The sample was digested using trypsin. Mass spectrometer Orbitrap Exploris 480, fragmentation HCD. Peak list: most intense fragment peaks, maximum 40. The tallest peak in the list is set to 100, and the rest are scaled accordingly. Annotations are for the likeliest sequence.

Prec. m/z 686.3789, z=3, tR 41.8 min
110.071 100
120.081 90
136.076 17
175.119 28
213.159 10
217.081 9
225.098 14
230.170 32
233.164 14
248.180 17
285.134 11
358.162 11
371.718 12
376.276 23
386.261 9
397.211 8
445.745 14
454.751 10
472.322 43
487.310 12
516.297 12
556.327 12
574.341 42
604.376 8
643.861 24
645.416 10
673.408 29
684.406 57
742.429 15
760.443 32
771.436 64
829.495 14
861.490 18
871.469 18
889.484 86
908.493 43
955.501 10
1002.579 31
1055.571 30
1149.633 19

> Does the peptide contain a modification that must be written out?
Yes, a TMT 6/10/11-plex tag on the N-terminus and deamidation on Q7.

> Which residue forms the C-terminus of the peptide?
The residue is arginine (R).

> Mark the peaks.
175.12 [y1 +R], 472.32 [y4 +LAI], 684.41 [y6 +PD], 771.44 [y7 +S], 908.49 [y8 +H], 454.75 [y8++], 1055.57 [y9 +F], 386.26 [b2 +[TMT6plex]-GV], 487.31 [b3 +T], 574.34 [b4 +S], 673.41 [b5 +V], 760.44 [b6 +S], 889.48 [b7 +Q[Deamidated]], 1002.58 [b8 +I], 1149.63 [b9 +F], 643.86 [b10++ +H], 445.75 [y8-H2O++], 556.33 [b4-H2O], 742.43 [b6-H2O], 871.47 [b7-H2O], 645.42 [a5], 861.49 [a7], 217.08 [int SQ[Deamidated]], 225.10 [int HS], 285.13 [int FH], 397.21 [int PDLA], 110.07 [immonium H], 120.08 [immonium F], 230.17 [tag ion]

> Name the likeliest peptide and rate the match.
[TMT6plex]-GVTSVSQ[Deamidated]IFHSPDLAIR
Confidence: confident

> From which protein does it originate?
Plasma protease C1 inhibitor (SERPING1, P05155), residues 217 to 233.

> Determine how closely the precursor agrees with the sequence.
By calculation the m/z is 686.3791, which means an error of -0.4 ppm.